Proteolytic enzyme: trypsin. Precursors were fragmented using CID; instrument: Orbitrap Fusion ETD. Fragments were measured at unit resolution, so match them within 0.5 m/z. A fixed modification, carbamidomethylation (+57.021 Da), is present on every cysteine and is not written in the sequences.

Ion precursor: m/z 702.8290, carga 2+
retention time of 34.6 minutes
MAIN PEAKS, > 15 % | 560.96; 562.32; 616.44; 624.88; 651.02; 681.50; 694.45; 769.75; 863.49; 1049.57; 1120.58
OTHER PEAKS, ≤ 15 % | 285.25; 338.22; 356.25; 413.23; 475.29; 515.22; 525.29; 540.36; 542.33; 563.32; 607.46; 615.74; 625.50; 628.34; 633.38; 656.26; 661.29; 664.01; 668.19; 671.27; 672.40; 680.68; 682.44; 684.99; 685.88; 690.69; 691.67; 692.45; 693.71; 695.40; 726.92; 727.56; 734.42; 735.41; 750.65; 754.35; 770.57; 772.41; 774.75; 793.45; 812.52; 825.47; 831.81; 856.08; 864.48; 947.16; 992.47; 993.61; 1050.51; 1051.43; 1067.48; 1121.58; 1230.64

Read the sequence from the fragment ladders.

The precursor at m/z 702.8290 with charge 2+ has a neutral mass of 1403.643 Da.

Reading from the C-terminal end, the y series starts at water plus a proton (19.018):
y 475.29: +456.27 = a gap, left open
y 562.32: +87.03 = S
y 633.38: +71.06 = A
y 734.42: +101.04 = T
y 863.49: +129.07 = E
y 992.47: +128.98 = E
y 1049.57: +57.10 = G
y 1120.58: +71.01 = A
End of the y ladder to MH+: 284.07 = a gap that may be F + H, or H + M(+15.99), or K/Q + R (this step gives no order)

b ions read from the N-terminal end; the starting point is a proton (1.007):
b2 285.25: +284.24 = a gap that may be F + H, or H + M(+15.99), or K/Q + R (this step gives no order)
b3 356.25: +71.00 = A
b4 413.23: +56.98 = G
b5 542.33: +129.10 = E
b6 671.27: +128.94 = E
b7 772.41: +101.14 = T
b 1067.48: +295.07 = a gap, left open
Going from the last b ion to the whole peptide (MH+ minus water): 319.16 = a gap that may be R + Y (this step gives no order)

Between the cleavages of b 1067.48 and y 475.29, by the precursor mass: 137.11 = H

These steps get as far as [284.24]AGEETASH[319.16], leaving the gaps open.

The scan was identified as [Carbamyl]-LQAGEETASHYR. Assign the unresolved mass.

284.24 Da is [Carbamyl]-LQ, whose residues add up to 284.148.
319.16 Da is YR, whose residues add up to 319.164.
Its calculated mass is 1403.643 Da, and the precursor gives 1403.643.

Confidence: 85%
Marked peaks:
285.25 → b2
356.25 → b3
413.23 → b4
475.29 → y3
542.33 → b5
560.96 → y10 2+
562.32 → y4
563.32 → y4 iso1
624.88 → y11 2+
633.38 → y5
671.27 → b6
693.71 → p-H2O 2+
734.42 → y6
735.41 → y6 iso1
754.35 → b7-H2O
772.41 → b7
825.47 → b8-H2O
863.49 → y7
864.48 → y7 iso1
992.47 → y8
993.61 → y8 iso1
1049.57 → y9
1067.48 → b10
1120.58 → y10
1121.58 → y10 iso1